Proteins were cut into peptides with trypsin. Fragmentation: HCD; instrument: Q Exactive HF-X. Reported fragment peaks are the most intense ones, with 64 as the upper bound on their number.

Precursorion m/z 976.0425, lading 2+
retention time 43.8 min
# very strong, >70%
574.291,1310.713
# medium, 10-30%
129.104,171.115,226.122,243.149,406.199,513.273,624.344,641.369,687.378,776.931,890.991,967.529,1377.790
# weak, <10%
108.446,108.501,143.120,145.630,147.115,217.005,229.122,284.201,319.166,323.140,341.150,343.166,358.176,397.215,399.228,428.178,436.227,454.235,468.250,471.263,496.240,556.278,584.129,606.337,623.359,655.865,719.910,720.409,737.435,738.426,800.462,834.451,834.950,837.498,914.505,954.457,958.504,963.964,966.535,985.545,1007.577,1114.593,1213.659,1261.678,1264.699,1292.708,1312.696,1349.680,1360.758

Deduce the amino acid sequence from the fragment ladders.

The precursor m/z of 976.0425 at charge 2+ translates to a neutral mass of 1950.070 Da.

In the y series, reading runs from the C-terminus and begins at water plus a proton (19.018):
y1 147.115: +128.097 = K
y3 319.166: +172.051 = possibly D + G
y4 406.199: +87.033 = S
y6 574.291: +168.092 = possibly A + P
y7 687.378: +113.087 = L/I
y8 800.462: +113.084 = L/I
y9 914.505: +114.043 = N
y10 985.545: +71.040 = A
y11 1114.593: +129.048 = E
y12 1213.659: +99.066 = V
y13 1310.713: +97.054 = P
From the end of the y ladder to the whole peptide (MH+): 640.36 = unidentified residues

Stepping through the b ions from the N-terminus, beginning from a proton (1.007):
b2 171.115: +170.108 = possibly A + V, or G + L/I
b3 284.201: +113.086 = L/I
b4 399.228: +115.027 = D
b5 513.273: +114.045 = N
b6 641.369: +128.096 = K
b7 738.426: +97.057 = P
b8 837.498: +99.072 = V
b9 966.535: +129.037 = E
b(n) 1264.699: +298.164 = unidentified residues
b(n) 1377.790: +113.091 = L/I

Together the steps give [170.108]LDNKPVEANLL[168.092]S[172.051]K, with each open stretch written as its mass. L = Leu or Ile.

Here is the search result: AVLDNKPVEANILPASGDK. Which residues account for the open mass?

The gap of 170.108 is AV, calculated 170.106.
The gap of 168.092 is PA, calculated 168.090.
The gap of 172.051 is GD, calculated 172.048.
The whole peptide comes to 1950.042 Da, against 1950.070 measured.

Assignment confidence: secure, 99%
Marked peaks: 129.104 y1-H2O+ | 143.120 a2+ | 147.115 y1+ | 171.115 b2+ | 229.122 int. LD | 243.149 int. NK | 284.201 b3+ | 319.166 y3+ | 343.166 int. LDN | 358.176 int. DNK | 397.215 int. PVEA | 399.228 b4+ | 406.199 y4+ | 471.263 int. LDNK | 513.273 b5+ | 556.278 y6-H2O+ | 574.291 y6+ | 623.359 b6-H2O+ | 624.344 b6-NH3+ | 641.369 b6+ | 655.865 y13++ | 687.378 y7+ | 719.910 y14++ | 720.409 b7-H2O+ | 738.426 b7+ | 776.931 y15++ | 800.462 y8+ | 834.451 y16++ | 834.950 y16++ iso1 | 837.498 b8+ | 890.991 y17++ | 914.505 y9+ | 966.535 b9+ | 967.529 parent-NH3++ | 985.545 y10+ | 1114.593 y11+ | 1213.659 y12+ | 1264.699 b12+ | 1292.708 y13-H2O+ | 1310.713 y13+ | 1360.758 b13-NH3+ | 1377.790 b13+